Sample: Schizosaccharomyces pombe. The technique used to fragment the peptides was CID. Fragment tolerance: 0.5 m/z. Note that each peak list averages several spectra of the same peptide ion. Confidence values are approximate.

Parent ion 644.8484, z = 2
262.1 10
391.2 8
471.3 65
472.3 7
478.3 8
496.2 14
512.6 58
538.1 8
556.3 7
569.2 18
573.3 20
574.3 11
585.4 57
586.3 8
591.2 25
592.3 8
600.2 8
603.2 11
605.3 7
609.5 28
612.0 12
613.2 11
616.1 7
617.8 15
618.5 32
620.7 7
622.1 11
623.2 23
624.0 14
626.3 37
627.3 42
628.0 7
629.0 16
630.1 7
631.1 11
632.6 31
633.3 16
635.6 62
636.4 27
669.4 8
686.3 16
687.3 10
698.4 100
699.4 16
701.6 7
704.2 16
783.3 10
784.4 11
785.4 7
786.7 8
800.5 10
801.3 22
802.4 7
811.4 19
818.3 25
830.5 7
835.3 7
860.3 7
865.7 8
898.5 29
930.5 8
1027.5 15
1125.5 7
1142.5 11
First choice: FNESILNPNIK (0.99)
Modified residues: none | Elemental formula: C58H93N15O18 | Calculated monoisotopic mass: 1287.6823 Da | Bond coverage: 7 of 10 | Source protein: Xylulose kinase (xks1, Q9C0U6) | Residues: 360-370 | Taxon: Schizosaccharomyces pombe | Stretches of unproven order: F1-N2, P8-I10
Fragment ions: 471.3 (y4), 585.4 (y5), 698.4 (y6), 811.4 (y7), 898.5 (y8), 1027.5 (y9), 262.1 (b2), 391.2 (b3), 478.3 (b4), 591.2 (b5), 704.2 (b6), 818.3 (b7), 1142.5 (b10), 686.3 (b6-H2O), 801.3 (b7-NH3), 1125.5 (b10-NH3), 635.6 (parent-H2O++), 472.3 (y4 iso1), 586.3 (y5 iso1), 592.3 (b5 iso1), 699.4 (y6 iso1), 802.4 (b7-NH3 iso1)